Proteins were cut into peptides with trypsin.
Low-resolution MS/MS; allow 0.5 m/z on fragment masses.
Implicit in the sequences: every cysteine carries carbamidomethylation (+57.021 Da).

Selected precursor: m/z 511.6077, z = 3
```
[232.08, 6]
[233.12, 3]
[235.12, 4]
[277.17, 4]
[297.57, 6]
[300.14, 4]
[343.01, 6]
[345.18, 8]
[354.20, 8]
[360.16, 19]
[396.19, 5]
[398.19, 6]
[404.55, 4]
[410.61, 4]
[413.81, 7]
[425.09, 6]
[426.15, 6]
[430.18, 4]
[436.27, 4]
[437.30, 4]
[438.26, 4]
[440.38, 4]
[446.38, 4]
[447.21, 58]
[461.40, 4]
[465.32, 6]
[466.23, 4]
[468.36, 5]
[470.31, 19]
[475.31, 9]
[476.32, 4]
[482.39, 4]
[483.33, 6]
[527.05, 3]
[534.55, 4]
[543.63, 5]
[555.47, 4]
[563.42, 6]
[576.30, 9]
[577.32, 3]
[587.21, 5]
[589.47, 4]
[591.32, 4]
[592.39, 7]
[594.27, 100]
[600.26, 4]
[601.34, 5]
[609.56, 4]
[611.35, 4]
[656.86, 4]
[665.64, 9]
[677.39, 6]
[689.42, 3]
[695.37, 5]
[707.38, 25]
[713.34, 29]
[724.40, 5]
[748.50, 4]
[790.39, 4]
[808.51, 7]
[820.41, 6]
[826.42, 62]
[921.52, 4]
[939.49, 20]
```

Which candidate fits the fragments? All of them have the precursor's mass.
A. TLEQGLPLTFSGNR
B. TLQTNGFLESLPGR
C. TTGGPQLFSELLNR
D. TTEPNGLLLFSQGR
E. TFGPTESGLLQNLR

Answer: D, TTEPNGLLLFSQGR.

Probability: 0.99
What each peak is: y2 (232.08); y3 (360.16); y4-NH3 (430.18); y4 (447.21); b9(2+) (470.31); y5-H2O (576.30); y5 (594.27); b6 (600.26); y11(2+) (601.34); y12(2+) (665.64); y6 (707.38); b7 (713.34); y7 (820.41); b8 (826.42); b9-H2O (921.52); b9 (939.49)